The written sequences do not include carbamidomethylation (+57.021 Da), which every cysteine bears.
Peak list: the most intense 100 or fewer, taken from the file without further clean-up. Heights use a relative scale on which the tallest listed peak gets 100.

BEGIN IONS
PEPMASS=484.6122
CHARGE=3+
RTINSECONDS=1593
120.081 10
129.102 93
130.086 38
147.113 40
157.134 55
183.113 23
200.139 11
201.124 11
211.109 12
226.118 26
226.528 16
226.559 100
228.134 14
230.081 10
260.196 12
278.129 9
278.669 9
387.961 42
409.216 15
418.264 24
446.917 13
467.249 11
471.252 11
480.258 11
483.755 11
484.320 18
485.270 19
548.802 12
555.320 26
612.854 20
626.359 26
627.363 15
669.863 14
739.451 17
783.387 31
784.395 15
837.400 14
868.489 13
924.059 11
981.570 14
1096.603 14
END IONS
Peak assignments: 147.11 = y1; 260.20 = y2; 418.26 = y4; 555.32 = y5; 626.36 = y6; 739.45 = y7; 868.49 = y8; 981.57 = y9; 1096.60 = y10; 548.80 = y10²⁺; 612.85 = y11²⁺; 669.86 = y12²⁺; 446.92 = y12³⁺; 228.13 = b2; 471.25 = b4; 129.10 = y1-H2O; 130.09 = y1-NH3; 201.12 = y4-NH3²⁺; 211.11 = b2-NH3; 200.14 = a2; 409.22 = int. LAHS; 627.36 = y6 M+1
Best match: LNKDLELAHSAIK
Probability correct: 99%
Modified residues: none; Elemental formula: C64H110N18O20; Monoisotopic mass: 1450.8144 Da; Precursor error: +0.3 ppm; Backbone bonds with an ion: 11 of 12; Measured neutral mass: 1450.815 Da

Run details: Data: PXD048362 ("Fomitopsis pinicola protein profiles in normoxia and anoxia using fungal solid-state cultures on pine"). In terms of species, the sample is from Fomitopsis pinicola. For digestion, trypsin was used. The peptides were measured on Orbitrap Exploris 480.